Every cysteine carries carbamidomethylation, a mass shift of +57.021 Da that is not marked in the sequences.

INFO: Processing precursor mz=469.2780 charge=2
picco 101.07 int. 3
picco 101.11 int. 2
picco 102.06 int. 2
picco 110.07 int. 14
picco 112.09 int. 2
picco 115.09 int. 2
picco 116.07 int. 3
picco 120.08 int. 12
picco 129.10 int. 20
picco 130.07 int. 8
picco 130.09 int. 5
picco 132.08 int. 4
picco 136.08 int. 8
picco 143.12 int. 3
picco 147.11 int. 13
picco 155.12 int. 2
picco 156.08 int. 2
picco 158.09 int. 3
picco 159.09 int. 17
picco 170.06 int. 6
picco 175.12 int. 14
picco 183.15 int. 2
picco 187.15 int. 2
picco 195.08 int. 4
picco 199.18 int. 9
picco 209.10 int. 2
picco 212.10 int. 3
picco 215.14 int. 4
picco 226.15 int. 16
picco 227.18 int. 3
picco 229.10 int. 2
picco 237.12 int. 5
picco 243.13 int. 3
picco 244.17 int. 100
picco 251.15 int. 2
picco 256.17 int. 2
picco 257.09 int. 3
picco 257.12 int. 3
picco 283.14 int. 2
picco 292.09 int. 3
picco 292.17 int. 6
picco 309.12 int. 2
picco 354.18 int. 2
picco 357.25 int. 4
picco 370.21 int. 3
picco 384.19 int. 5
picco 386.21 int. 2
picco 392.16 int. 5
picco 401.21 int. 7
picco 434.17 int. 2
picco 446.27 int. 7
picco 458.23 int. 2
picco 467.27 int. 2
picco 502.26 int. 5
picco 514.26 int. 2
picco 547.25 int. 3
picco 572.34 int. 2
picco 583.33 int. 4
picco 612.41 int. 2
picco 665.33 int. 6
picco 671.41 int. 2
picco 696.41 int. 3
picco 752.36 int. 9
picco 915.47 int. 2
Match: NPNAALIPK 0.99
Calculated monoisotopic mass: 936.5393 Da | Cleavages seen: 5 of 8 | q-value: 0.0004 | Source protein: Wdr1p (NCU00650, Q7SI02) | Protein's organism: Neurospora crassa | Neutral mass: 936.541 Da
Assignments:
- 101.11: imm. K
- 129.10: y1-H2O
- 130.09: y1-NH3
- 147.11: y1
- 195.08: b2-NH3
- 212.10: b2
- 226.15: y2-H2O
- 244.17: y2
- 256.17: int. AAL
- 257.12: int. NAA
- 283.14: int. PNA
- 309.12: b3-NH3
- 354.18: int. PNAA
- 357.25: y3
- 370.21: int. NAAL
- 612.41: y6

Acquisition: The biological material was derived from Neurospora crassa. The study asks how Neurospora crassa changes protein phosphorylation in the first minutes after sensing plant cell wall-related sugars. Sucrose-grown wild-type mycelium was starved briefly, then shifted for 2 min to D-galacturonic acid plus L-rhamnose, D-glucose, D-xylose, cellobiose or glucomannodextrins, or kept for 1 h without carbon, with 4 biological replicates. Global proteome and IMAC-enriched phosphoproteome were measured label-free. Conditions of this sample: strain: FGSC 2489; genotype: wild type; medium: Vogel's salts, pre-grown on 2% sucrose; treatment: D-galacturonic acid + L-rhamnose; dose: 1 mM each; time: 2 minute. Digestion protease: trypsin. Analysis was carried out on Q Exactive.